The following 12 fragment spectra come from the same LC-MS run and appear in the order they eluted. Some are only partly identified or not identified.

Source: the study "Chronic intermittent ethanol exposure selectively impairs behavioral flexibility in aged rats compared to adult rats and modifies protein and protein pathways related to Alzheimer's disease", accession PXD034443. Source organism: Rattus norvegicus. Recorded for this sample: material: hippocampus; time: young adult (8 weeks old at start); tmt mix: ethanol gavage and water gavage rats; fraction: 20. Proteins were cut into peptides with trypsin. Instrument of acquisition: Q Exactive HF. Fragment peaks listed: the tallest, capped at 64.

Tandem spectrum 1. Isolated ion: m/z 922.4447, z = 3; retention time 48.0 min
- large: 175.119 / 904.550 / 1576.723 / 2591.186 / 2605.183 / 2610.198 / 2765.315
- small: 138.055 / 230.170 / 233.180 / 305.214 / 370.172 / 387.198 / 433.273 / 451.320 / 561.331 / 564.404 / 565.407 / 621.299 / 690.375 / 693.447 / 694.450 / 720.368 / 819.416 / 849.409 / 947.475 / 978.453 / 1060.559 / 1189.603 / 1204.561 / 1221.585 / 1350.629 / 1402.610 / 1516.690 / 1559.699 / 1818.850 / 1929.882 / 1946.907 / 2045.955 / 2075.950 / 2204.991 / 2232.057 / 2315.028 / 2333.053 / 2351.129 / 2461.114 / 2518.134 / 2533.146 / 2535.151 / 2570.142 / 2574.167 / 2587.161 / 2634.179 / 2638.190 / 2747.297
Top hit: (tmtpro)-QQEEQLEPEESREEVSFPDR 0.99
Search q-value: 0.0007 | Source protein: Secretogranin-1 (Chgb, O35314) | Neutral mass: 2764.312 Da
Peak identities:
y1	175.119
whole tag	305.214
y3-NH3	370.172
y3	387.198
b1	433.273
b2	561.331
y5	621.299
b3	690.375
y6	720.368
b4	819.416
y7	849.409
b5	947.475
y8	978.453
b6	1060.559
b7	1189.603
y10-NH3	1204.561
y10	1221.585
y11	1350.629
y13-NH3	1559.699
y13	1576.723
y15	1818.850
y16-NH3	1929.882
y16	1946.907
b14	2045.955
y17	2075.950
y18	2204.991
b16	2232.057
y19-H2O	2315.028
y19	2333.053
b19-NH3	2574.167
b19	2591.186
precursor	2765.315

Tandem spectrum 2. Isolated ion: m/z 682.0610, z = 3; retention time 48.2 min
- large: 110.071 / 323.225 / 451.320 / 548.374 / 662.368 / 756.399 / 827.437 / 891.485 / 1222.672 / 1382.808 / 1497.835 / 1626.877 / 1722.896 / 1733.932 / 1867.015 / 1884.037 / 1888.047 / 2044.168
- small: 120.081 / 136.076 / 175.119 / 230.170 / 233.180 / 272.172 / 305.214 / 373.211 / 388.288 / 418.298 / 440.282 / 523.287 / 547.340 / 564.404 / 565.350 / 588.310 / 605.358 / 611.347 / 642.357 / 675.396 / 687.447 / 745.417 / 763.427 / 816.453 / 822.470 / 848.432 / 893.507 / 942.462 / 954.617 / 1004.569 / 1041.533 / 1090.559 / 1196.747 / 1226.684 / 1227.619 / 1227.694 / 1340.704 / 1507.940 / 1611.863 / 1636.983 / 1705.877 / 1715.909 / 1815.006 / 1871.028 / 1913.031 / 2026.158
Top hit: (tmtpro)-LEN(deam)GELEHIRPK(tmtpro) 0.99
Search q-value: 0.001 | Source protein: Platelet-activating factor acetylhydrolase IB subunit alpha1 (Pafah1b3, O35263) | Neutral mass: 2043.161 Da
Peak identities:
imm H	110.071
whole tag	305.214
b1	418.298
y1	451.320
b2	547.340
y2	548.374
b3	662.368
y3-NH3	687.447
b5	848.432
y5	954.617
b7	1090.559
y7	1196.747
b8	1227.619
b9	1340.704
y9	1382.808
y10	1497.835
y11	1626.877
precursor	2044.168

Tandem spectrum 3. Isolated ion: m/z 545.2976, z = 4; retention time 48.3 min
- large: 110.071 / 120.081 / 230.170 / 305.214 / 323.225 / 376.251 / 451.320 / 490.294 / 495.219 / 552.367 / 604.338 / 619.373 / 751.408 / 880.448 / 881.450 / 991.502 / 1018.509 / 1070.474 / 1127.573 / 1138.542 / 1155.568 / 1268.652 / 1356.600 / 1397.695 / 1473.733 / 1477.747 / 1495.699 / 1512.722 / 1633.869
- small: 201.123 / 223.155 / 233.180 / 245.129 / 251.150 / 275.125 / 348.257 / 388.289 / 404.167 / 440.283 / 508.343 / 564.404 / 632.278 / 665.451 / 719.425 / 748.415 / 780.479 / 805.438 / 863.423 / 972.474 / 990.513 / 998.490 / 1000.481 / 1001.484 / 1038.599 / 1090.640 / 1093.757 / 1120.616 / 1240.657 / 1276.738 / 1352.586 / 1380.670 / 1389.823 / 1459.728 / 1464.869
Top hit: (tmtpro)-ANNFEHHIEDLTK(tmtpro) picked at isotope +2 0.99
Source protein: GRIP and coiled-coil domain-containing protein 2 (Gcc2, D3ZZL9) | Neutral mass: 2177.161 Da (M+2 peak)
Peak identities:
imm H	110.071
imm F	120.081
whole tag	305.214
a1	348.257
b1	376.251
int. EHH	404.167
y1	451.320
b2	490.294
int. HIED	495.219
y2	552.367
b3	604.338
y3	665.451
b4	751.408
y4	780.479
b12^2+	863.423
b5	880.448
b5 iso1	881.450
b6-NH3	1000.481
b6-NH3 iso1	1001.484

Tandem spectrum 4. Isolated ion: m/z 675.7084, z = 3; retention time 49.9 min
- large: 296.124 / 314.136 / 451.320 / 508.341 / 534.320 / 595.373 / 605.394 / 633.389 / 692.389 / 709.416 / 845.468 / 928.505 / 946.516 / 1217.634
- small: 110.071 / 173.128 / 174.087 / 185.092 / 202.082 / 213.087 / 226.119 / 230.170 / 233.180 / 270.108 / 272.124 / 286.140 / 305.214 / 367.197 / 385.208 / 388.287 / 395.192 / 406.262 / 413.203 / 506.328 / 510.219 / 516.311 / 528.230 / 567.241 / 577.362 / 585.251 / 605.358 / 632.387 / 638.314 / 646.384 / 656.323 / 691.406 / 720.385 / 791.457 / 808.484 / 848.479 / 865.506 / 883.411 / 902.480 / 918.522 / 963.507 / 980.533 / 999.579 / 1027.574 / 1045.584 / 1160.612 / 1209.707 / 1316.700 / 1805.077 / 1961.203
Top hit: (tmtpro)-TQVPDTVN(deam)GVNSGK(tmtpro) 0.99
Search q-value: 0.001 | Source protein: Ras-related protein Rab-27B (Rab27b, Q99P74) | Neutral mass: 2024.103 Da
Peak identities:
int. NS-CO	174.087
int. PD-CO	185.092
int. NS	202.082
int. PD	213.087
int. VN(deam)G	272.124
int. PDT-H2O	296.124
whole tag	305.214
int. PDT	314.136
b1	406.262
int. VPDT	413.203
y1	451.320
a2	506.328
y2	508.341
b2-H2O	516.311
int. PDTVN(deam)	528.230
b2	534.320
y3-H2O	577.362
int. PDTVN(deam)G	585.251
y3	595.373
a3	605.394
b3	633.389
y4-H2O	691.406
y4-NH3	692.389
y4	709.416
y5-NH3	791.457
y5	808.484
b5	845.468
y6-NH3	848.479
y6	865.506
a6	918.522
b6-H2O	928.505
b6	946.516
y7-NH3	963.507
y7	980.533
b7-H2O	1027.574
b7	1045.584
b8	1160.612
b9	1217.634
b10	1316.700

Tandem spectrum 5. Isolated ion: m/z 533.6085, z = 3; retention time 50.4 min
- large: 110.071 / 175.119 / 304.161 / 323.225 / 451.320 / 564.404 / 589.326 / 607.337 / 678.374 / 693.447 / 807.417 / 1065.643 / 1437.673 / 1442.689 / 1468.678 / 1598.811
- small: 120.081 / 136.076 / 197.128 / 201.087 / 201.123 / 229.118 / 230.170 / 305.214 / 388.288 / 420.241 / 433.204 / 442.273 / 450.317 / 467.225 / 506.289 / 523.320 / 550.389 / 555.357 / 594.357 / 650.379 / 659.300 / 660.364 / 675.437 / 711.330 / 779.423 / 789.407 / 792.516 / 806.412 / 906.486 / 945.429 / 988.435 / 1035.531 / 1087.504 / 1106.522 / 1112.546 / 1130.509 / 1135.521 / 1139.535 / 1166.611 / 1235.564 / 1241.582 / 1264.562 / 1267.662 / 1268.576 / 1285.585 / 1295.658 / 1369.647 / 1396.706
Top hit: (tmtpro)-FAAPVQPEEER and a sodium ion in place of a proton (+21.982 Da), position not fixed by the fragments 0.35
Neutral mass: 1597.804 Da
Peak identities:
imm F	120.081
y1	175.119
y2	304.161
whole tag	305.214
y3	433.204
b2	523.320
b3	594.357
y8-NH3	988.435
y10-NH3	1130.509
b8	1166.611
a9	1267.662
b9	1295.658
precursor	1598.811

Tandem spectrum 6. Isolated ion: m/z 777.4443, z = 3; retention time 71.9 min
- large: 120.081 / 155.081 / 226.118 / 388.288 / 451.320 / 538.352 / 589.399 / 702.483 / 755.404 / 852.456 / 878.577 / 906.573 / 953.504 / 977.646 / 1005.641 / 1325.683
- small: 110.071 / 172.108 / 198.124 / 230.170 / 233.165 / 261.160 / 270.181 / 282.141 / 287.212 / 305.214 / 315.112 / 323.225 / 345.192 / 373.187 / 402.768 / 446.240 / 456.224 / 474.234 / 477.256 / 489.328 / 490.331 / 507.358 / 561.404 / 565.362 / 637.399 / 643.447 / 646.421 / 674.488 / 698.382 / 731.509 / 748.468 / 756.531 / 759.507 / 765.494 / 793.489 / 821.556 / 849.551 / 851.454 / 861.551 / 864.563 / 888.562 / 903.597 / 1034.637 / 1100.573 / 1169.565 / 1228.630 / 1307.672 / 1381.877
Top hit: K(tmtpro)GVLFGVPGAFTPGC(cam)SK(tmtpro) 0.98
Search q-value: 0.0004 | Source protein: Peroxiredoxin-5, mitochondrial (Prdx5, Q9R063) | Neutral mass: 2329.311 Da
Peak identities:
imm F	120.081
int. PG	155.081
int. PGA	226.118
int. LF-CO	233.165
int. LF	261.160
int. GVL	270.181
whole tag	305.214
int. PGC(cam)	315.112
int. PGAF	373.187
y1	451.320
int. PGAFT	474.234
y6^2+	477.256
b2	490.331
y2	538.352
a3	561.404
b3	589.399
a4	674.488
y3	698.382
b4	702.483
y4	755.404
a5	821.556
b5	849.551
y5	852.456
a6	878.577
b6-H2O	888.562
b6	906.573
y6	953.504
a7	977.646
b7	1005.641
y7	1100.573
y9	1228.630
y10-H2O	1307.672
y10	1325.683

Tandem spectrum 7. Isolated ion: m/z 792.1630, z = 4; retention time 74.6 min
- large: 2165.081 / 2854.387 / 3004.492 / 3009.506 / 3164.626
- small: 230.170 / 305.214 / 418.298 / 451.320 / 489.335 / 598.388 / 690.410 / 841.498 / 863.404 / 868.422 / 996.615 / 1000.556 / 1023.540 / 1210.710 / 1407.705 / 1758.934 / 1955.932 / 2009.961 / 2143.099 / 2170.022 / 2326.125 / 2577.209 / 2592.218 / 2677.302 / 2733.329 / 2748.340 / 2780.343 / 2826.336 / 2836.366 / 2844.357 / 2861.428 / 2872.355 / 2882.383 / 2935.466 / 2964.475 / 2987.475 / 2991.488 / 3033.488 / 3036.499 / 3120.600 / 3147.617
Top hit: (tmtpro)-LASGGPVDTGPEYQQEVDRELFK(tmtpro) plus a sodium ion in place of a proton (+21.982 Da), site not determined 0.40
Neutral mass: 3164.623 Da
Peak identities:
whole tag	305.214
b1	418.298
y1	451.320
b2	489.335
y2	598.388
b5	690.410
y5	996.615
b8	1023.540
y7	1210.710
b12	1407.705
y11	1758.934
b16	1955.932
y15	2143.099
b18	2170.022
b19	2326.125
y21	2677.302
y22	2748.340

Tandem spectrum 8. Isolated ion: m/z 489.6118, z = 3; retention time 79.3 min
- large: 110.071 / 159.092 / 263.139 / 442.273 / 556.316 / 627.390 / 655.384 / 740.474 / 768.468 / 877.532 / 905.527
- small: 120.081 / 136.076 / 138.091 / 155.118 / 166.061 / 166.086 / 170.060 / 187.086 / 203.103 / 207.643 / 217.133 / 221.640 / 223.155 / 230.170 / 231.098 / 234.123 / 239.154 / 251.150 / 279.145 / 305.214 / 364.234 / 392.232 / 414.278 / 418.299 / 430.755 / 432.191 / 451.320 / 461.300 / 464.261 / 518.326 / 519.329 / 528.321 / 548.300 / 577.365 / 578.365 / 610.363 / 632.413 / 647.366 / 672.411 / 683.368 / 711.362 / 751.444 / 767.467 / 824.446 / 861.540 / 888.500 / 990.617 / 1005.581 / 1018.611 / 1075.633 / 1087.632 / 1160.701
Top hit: (tmtpro)-HNVLHLWPF 0.99
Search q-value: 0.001 | Source protein: [F-actin]-monooxygenase MICAL1 (Mical1, D3ZBP4) | Neutral mass: 1465.814 Da
Peak identities:
imm H	110.071
imm F	120.081
imm W	159.092
y1	166.086
b1^2+	221.640
int. LH-CO	223.155
int. LH	251.150
y2	263.139
whole tag	305.214
int. LHL	364.234
a1	414.278
b1	442.273
int. NVLH	464.261
a2	528.321
b2	556.316
a3	627.390
b3	655.384
a4	740.474
b4-NH3	751.444
b4	768.468
a5	877.532
b5-NH3	888.500
b5	905.527
a6	990.617
b6	1018.611

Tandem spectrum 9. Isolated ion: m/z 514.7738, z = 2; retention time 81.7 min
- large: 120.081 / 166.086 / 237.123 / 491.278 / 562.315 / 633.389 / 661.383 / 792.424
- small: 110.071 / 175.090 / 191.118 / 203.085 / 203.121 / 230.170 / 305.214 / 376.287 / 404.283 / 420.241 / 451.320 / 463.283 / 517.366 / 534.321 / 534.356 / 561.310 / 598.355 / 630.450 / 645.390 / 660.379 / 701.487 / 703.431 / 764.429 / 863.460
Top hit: (tmtpro)-DAAVMAF 0.99
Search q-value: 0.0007 | Source protein: Importin subunit beta-1 (Kpnb1, P52296) | Neutral mass: 1027.533 Da
Peak identities:
imm F	120.081
y1	166.086
int. MA-CO	175.090
int. MA	203.085
y2	237.123
whole tag	305.214
b1	420.241
a2	463.283
b2	491.278
a3	534.321
b3	562.315
a4	633.389
b4	661.383
a5	764.429
b5	792.424
b6	863.460

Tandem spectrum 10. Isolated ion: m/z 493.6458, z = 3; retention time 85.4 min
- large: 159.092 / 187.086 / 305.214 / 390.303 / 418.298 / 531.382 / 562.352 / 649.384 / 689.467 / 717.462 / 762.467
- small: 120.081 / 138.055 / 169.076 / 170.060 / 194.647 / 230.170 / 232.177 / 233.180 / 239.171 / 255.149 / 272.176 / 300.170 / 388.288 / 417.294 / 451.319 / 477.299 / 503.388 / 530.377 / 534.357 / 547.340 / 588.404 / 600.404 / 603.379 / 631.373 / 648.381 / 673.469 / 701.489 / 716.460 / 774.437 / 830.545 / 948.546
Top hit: (tmtpro)-LLWIDT(-h2o)K(tmtpro) 0.65; (tmtpro)-LLWID(-h2o)TK(tmtpro) 0.20
Neutral mass: 1477.916 Da
Peak identities, taking the likeliest candidate:
imm W	159.092
int. LW-CO	272.176
int. LW	300.170
whole tag	305.214
a1	390.303
b1	418.298
y1	451.319
a2	503.388
b2	531.382
y2	534.357
y3-H2O	631.373
y3	649.384
a3	689.467
b3	717.462
y4	762.467
b4	830.545
y5	948.546

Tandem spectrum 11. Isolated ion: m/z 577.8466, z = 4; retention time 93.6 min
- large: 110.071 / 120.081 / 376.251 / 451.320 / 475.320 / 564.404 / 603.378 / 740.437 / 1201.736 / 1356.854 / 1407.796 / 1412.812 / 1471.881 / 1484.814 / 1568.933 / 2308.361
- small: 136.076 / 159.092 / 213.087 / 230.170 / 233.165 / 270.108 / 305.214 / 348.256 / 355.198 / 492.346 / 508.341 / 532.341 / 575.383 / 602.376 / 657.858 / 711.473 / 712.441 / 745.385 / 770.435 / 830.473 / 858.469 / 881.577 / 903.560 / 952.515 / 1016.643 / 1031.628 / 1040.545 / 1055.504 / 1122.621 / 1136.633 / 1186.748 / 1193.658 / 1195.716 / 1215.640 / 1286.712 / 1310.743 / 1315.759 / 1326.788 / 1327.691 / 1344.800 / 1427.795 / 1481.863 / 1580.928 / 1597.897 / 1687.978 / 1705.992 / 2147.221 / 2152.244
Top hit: unassigned
Neutral mass: 2307.357 Da

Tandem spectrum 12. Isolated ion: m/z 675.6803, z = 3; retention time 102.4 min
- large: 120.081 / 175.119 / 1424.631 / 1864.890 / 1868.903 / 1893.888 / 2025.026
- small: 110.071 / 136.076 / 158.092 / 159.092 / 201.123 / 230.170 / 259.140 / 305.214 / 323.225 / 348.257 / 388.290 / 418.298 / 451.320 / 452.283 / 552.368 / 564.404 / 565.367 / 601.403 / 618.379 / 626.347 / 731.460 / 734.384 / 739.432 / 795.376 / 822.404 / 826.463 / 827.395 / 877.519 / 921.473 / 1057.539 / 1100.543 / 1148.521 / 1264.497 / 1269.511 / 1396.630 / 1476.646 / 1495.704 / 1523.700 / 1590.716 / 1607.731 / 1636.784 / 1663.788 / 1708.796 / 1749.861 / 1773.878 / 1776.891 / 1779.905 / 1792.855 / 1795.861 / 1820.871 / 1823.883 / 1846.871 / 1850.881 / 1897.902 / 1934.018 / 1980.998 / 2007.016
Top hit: none found
Neutral mass: 2024.019 Da